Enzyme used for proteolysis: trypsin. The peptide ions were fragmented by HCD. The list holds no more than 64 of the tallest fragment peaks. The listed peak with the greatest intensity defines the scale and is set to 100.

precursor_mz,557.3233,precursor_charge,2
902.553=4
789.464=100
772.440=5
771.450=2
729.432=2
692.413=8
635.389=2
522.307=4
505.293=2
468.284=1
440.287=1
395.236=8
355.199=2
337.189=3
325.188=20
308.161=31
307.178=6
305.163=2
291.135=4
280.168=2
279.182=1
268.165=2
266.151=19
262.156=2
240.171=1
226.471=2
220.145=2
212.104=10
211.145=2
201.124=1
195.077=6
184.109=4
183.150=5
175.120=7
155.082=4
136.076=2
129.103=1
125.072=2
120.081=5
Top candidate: NPIPGISLFR
Estimated probability: 99%
Competing matches: n/a
Modified residues: none; Chemical formula: C52H84N14O13; Calculated monoisotopic mass: 1112.6342 Da; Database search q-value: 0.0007; Order not fixed by the main ion series: N1-P2, S7-F9
What each peak is:
120.08: imm F
155.08: internal-PG
175.12: y_1
183.15: internal-PI-CO
184.11: a_2
195.08: b_2-NH3
201.12: internal-IS
211.15: internal-PI
212.10: b_2
268.17: internal-IPG
305.16: y_2-NH3
307.18: b_3-H2O
308.16: b_3-NH3
325.19: b_3
355.20: internal-PGIS
395.24: y_7(2+)
468.28: internal-PGISL
522.31: y_4
635.39: y_5
692.41: y_6
771.45: y_7-H2O
772.44: y_7-NH3
789.46: y_7
902.55: y_8